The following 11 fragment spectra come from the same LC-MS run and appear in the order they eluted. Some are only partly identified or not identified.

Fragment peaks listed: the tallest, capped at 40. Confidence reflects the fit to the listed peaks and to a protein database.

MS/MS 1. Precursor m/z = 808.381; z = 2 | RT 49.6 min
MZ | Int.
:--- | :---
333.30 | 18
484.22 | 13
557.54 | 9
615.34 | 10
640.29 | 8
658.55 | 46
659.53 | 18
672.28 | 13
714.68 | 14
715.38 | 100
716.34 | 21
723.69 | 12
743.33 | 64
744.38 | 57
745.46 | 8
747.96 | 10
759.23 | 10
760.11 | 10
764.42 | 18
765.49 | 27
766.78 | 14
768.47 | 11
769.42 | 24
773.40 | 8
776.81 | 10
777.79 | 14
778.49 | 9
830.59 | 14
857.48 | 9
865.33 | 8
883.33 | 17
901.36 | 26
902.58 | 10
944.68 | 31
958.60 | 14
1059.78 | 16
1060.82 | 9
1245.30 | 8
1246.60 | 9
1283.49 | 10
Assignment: AVEAGEDSAAGPGK(carb)GEK [90%]
Formula: C65H106N20O28
Theoretical neutral mass: 1614.7485 Da
Bond coverage: 8 of 16
Neutral mass: 1614.747 Da
Order not shown by the fragments: A1-V2, E3-E6, P12-K14, G15-K17
Ions assigned:
  333.30 y3
  658.55 y6
  715.38 y7
  857.48 y9
  944.68 y10
  1059.78 y11
  723.69 y15++
  557.54 b6
  672.28 b7
  830.59 b9
  958.60 b11
  714.68 y15-H2O++
  659.53 y6 13C
  716.34 y7 13C
  1060.82 y11 13C

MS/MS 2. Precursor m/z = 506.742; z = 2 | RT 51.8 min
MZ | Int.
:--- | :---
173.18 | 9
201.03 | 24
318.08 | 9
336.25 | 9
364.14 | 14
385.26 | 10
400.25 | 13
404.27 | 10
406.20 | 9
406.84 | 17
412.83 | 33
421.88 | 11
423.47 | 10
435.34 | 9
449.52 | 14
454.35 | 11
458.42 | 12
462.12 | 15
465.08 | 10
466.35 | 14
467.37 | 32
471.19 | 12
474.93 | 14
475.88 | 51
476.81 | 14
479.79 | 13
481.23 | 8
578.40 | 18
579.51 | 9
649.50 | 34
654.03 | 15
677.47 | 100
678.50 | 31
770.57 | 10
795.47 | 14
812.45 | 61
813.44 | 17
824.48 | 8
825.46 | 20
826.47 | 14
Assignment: AEYAEK(carb)MK [65%] or AEYAEKMK(carb) [15%] or another sequence or form [20%]
Neutral mass: 1011.469 Da
Ions assigned (first sequence):
  449.52 y3
  578.40 y4
  649.50 y5
  812.45 y6
  406.84 y6++
  201.03 b2
  364.14 b3
  435.34 b4
  795.47 y6-NH3
  173.18 a2
  336.25 a3
  579.51 y4 13C
  813.44 y6 13C

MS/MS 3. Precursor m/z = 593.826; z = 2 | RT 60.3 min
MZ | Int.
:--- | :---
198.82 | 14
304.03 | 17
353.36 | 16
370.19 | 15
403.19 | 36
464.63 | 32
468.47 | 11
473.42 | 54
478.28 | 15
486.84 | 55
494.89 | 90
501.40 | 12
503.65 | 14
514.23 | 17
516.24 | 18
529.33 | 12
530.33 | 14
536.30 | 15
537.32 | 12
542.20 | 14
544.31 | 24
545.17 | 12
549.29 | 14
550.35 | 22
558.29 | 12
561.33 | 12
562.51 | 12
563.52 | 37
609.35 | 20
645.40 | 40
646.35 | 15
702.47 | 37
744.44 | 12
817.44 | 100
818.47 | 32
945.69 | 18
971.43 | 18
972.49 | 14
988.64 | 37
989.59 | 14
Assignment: VVK(carb)DEGLVER [90%]
Formula: C50H87N15O18
Theoretical neutral mass: 1185.6354 Da
Bond coverage: 7 of 9
Neutral mass: 1185.637 Da
Order not shown by the fragments: E5-G6, E9-R10
Ions assigned:
  304.03 y2
  403.19 y3
  516.24 y4
  702.47 y6
  817.44 y7
  988.64 y8
  494.89 y8++
  544.31 y9++
  370.19 b3
  971.43 y8-NH3
  353.36 b3-NH3
  818.47 y7 13C
  972.49 y8-NH3 13C
  989.59 y8 13C

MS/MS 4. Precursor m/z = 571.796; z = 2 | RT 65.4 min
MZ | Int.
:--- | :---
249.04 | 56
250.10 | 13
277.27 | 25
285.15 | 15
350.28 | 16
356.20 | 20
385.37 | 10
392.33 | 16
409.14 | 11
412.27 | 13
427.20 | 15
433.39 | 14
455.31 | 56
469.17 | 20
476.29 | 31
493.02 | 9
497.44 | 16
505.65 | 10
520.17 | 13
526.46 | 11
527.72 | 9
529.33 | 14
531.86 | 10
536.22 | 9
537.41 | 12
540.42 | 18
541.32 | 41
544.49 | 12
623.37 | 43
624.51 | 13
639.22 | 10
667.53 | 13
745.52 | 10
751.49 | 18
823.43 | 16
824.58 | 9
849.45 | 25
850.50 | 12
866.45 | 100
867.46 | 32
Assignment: YLDQFGK(carb)TK [70%] or YLDQFGKTK(carb) [20%]
Neutral mass: 1141.577 Da
Ions assigned (first sequence):
  476.29 y4
  623.37 y5
  751.49 y6
  866.45 y7
  277.27 b2
  392.33 b3
  520.17 b4
  667.53 b5
  849.45 y7-NH3
  249.04 a2
  624.51 y5 13C
  850.50 y7-NH3 13C
  867.46 y7 13C

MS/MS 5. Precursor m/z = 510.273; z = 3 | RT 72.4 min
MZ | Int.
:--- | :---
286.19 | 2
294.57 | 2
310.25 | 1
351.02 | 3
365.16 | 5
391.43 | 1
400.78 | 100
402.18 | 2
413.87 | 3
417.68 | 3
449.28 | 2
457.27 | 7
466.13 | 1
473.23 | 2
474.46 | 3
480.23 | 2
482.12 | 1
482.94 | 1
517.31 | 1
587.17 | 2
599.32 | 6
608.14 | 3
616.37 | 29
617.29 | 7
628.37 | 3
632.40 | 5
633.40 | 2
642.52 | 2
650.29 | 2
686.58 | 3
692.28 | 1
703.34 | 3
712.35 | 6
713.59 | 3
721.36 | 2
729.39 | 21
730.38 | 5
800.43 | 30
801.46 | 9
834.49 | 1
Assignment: VMDK(carb)VLPAEEGAVK [75%] or (carb)-VMDKVLPAEEGAVK [10%]
Neutral mass: 1527.797 Da
Ions assigned (first sequence):
  632.40 y6
  703.34 y7
  800.43 y8
  400.78 y8++
  457.27 y9++
  616.37 b5
  729.39 b6
  413.87 b7++
  642.52 b12++
  599.32 b5-NH3
  712.35 b6-NH3
  617.29 b5 13C
  730.38 b6 13C
  801.46 y8 13C

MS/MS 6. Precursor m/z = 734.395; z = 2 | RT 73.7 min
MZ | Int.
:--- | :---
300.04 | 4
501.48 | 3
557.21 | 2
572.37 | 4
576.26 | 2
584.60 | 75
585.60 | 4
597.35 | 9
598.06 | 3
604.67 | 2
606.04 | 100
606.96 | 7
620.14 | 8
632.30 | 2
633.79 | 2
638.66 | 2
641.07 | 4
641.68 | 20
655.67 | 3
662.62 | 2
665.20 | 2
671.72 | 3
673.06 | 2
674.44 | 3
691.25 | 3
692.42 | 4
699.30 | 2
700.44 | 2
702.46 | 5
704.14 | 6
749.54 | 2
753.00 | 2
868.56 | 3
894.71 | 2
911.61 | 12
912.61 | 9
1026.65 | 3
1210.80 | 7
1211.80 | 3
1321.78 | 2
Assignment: DAAPSDPAK(carb)AQLLK [65%] or another sequence or form [35%]
Neutral mass: 1466.775 Da
Ions assigned:
  501.48 y4
  572.37 y5
  911.61 y8
  1026.65 y9
  1210.80 y11
  606.04 y11++
  641.68 y12++
  557.21 b6
  1321.78 b13
  894.71 y8-NH3
  868.56 a9
  1211.80 y11 13C

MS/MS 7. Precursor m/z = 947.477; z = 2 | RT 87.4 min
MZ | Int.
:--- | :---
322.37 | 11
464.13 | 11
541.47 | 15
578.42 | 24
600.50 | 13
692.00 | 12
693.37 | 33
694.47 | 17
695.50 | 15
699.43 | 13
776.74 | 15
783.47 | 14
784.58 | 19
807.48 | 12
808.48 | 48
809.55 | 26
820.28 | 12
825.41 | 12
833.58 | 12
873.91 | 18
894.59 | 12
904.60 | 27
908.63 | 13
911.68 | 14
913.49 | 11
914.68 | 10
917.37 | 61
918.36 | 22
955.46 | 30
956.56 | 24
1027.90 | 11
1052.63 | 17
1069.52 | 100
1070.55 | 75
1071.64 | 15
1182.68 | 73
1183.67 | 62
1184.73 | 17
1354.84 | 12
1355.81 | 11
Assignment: LVAADAK(carb)LNFDDNAAFR [85%] or another sequence or form [15%]
Formula: C83H128N24O27
Theoretical neutral mass: 1892.9381 Da
Bond coverage: 9 of 16
Neutral mass: 1892.939 Da
Order not shown by the fragments: L1-A6, F16-R17
Ions assigned:
  322.37 y2
  464.13 y4
  578.42 y5
  693.37 y6
  808.48 y7
  955.46 y8
  1069.52 y9
  1182.68 y10
  541.47 b6
  825.41 b8
  1052.63 y9-NH3
  807.48 b8-H2O
  809.55 y7 13C
  1070.55 y9 13C
  1183.67 y10 13C

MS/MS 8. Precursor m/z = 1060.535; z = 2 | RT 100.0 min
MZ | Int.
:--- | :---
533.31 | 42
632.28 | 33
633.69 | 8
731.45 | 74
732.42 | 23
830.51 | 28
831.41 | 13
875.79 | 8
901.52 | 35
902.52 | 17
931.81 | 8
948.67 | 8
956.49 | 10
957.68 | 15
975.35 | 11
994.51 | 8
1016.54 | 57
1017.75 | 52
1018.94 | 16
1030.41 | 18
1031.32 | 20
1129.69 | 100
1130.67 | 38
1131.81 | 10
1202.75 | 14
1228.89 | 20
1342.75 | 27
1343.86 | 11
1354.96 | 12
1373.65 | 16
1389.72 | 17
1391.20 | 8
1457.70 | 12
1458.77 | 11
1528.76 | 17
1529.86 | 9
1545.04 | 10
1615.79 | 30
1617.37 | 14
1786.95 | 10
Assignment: K(carb)YGLSADNVLDAVVVDADGR [80%] or (carb)-KYGLSADNVLDAVVVDADGR [10%]
Neutral mass: 2119.055 Da
Ions assigned (first sequence):
  533.31 y5
  632.28 y6
  731.45 y7
  830.51 y8
  901.52 y9
  1016.54 y10
  1129.69 y11
  1228.89 y12
  1342.75 y13
  1457.70 y14
  1528.76 y15
  1615.79 y16
  975.35 y19++
  1389.72 b13
  732.42 y7 13C
  831.41 y8 13C
  902.52 y9 13C
  1130.67 y11 13C
  1343.86 y13 13C
  1458.77 y14 13C
  1529.86 y15 13C

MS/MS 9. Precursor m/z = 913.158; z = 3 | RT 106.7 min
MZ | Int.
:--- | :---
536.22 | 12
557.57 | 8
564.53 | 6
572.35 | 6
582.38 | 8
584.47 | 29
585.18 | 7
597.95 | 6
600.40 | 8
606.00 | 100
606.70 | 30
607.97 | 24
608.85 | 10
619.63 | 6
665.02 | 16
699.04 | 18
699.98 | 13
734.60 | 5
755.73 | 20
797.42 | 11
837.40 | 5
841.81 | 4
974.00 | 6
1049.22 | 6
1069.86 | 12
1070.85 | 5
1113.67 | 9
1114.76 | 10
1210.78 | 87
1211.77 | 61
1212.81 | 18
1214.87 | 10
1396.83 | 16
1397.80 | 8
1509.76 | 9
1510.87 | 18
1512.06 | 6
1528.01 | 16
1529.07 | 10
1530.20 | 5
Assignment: LGGTASLPDLM(ox)AALSLPPPK(carb)EPFLSR [40%] or another sequence or form [60%]
Neutral mass: 2736.452 Da
Ions assigned:
  619.63 y5
  1113.67 y9
  557.57 y9++
  1210.78 y10
  606.00 y10++
  1069.86 y19++
  600.40 b7
  607.97 b13++
  1528.01 b16
  582.38 b7-H2O
  1396.83 b15-H2O
  699.04 b15-H2O++
  755.73 b16-H2O++
  1211.77 y10 13C
  1397.80 b15-H2O 13C
  1529.07 b16 13C

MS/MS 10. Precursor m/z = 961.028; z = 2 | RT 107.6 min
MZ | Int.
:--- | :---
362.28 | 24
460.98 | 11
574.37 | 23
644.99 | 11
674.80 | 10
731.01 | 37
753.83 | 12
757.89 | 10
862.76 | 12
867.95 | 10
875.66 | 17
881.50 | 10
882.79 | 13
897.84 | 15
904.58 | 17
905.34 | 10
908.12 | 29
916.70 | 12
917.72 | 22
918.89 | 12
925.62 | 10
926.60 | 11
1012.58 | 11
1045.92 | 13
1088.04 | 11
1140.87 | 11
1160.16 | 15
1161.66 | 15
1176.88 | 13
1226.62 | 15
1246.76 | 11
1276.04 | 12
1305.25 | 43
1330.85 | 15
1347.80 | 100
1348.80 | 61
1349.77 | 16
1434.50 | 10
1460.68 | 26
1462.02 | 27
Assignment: no confident match
Neutral mass: 1920.041 Da

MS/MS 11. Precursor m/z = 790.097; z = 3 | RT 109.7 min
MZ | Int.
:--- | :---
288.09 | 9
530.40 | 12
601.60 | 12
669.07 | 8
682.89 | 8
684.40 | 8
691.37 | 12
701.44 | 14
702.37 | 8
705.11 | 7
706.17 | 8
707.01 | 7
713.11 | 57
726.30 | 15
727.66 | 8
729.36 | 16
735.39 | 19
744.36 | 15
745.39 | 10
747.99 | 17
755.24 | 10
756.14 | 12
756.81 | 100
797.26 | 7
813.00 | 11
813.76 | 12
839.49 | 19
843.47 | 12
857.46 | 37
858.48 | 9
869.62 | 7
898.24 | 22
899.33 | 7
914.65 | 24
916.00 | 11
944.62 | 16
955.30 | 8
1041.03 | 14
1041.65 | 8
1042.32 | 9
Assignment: TTEELGLLSPDQGIAAAK(carb)ELLR [90%]
Formula: C102H174N28O36
Theoretical neutral mass: 2367.2646 Da
Bond coverage: 11 of 21
Neutral mass: 2367.269 Da
Order not shown by the fragments: T1-L5, D11-I14, E19-L20, L21-R22
Ions assigned:
  288.09 y2
  530.40 y4
  701.44 y5
  843.47 y7
  914.65 y8
  713.11 y13++
  813.00 y15++
  869.62 y16++
  898.24 y17++
  744.36 b7
  857.46 b8
  944.62 b9
  1041.65 b10
  1041.03 b20++
  684.40 y5-NH3
  726.30 b7-H2O
  839.49 b8-H2O
  756.81 y14++ or y21+++
  702.37 y5 13C
  858.48 b8 13C

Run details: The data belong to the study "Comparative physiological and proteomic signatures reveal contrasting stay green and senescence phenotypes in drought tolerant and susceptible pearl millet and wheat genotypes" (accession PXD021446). Organisms in this study: Triticum aestivum and [Pennisetum] glaucum subsp. monodii. Recorded for this sample: extract: total protein, SDS-PAGE pre-fractionated, in-gel tryptic digest. Digestion was done with trypsin. Peptides were fragmented with CID and the spectra were recorded on LTQ Orbitrap Elite. MS2 resolution: low (0.5 m/z tolerance).